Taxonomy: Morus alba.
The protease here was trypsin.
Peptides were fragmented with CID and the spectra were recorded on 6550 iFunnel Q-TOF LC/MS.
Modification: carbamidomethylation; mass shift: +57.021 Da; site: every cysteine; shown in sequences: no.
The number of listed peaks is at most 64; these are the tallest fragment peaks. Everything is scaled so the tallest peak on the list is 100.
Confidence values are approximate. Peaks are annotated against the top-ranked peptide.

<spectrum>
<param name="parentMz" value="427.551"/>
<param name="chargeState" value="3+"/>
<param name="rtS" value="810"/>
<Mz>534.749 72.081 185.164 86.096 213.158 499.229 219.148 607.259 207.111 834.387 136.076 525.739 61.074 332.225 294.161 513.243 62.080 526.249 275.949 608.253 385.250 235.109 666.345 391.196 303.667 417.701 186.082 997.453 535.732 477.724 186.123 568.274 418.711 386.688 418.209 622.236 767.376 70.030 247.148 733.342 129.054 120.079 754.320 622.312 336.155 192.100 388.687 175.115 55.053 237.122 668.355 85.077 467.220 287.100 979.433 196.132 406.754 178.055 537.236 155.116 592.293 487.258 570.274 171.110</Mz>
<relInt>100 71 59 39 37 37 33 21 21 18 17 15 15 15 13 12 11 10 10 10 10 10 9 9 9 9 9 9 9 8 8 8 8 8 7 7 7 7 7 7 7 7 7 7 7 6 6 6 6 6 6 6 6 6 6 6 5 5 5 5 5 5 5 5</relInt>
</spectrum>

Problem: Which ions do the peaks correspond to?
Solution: imm V 72.081; imm L/I 86.096; imm Y 136.076; a2 185.164; int(GK) 186.123; b2 213.158; y3 332.225; int(AYT) 336.155; y8^2 417.701; y9^2 499.229; y10-H2O^2 525.739; y10^2 534.749; y7 733.342; b8 834.387; y9-H2O 979.433; y9 997.453

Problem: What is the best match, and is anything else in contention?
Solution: VIAYTGNDDGKK
P(correct): 0.90

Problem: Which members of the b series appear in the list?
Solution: b2 and b8.

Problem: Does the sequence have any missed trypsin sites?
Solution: The enzyme failed to cut after K11, giving a count of 1.

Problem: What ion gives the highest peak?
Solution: The ion observed at m/z 534.749 is y10^2. It represents the last 10 residues (AYTGNDDGKK), charge 2+.